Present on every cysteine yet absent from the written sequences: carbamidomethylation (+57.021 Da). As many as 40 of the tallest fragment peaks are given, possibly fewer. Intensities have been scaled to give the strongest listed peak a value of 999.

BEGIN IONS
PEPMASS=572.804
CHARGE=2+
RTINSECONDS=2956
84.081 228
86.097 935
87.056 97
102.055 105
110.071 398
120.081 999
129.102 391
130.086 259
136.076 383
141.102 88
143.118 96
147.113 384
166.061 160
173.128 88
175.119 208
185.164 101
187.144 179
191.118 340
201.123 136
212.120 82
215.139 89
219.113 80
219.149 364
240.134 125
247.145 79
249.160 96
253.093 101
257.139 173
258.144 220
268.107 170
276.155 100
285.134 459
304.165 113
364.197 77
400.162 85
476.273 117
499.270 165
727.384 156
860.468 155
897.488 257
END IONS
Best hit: FHDAVVSLEK
Estimated confidence: 99%
Molecular formula: C52H81N13O16
Share of listed intensity explained: 62%
Cleavages seen: 6 of 9
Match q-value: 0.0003
Observed mass: 1143.593 Da
Explained peaks:
m/z 147.113: y1
m/z 276.155: y2
m/z 476.273: y4
m/z 860.468: y8
m/z 499.270: y9^2
m/z 285.134: b2
m/z 400.162: b3
m/z 129.102: y1-H2O
m/z 130.086: y1-NH3
m/z 258.144: y2-H2O
m/z 257.139: a2
m/z 173.128: int. SL-CO
m/z 201.123: int. SL
m/z 253.093: int. HD
m/z 84.081: Imm-K-NH3
m/z 86.097: Imm-L/I
m/z 102.055: Imm-E
m/z 110.071: Imm-H
m/z 120.081: Imm-F

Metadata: Recorded for this sample: organism: human gut metagenome; material: feces. The peptides come from proteins digested with trypsin. Instrument = Q Exactive HF.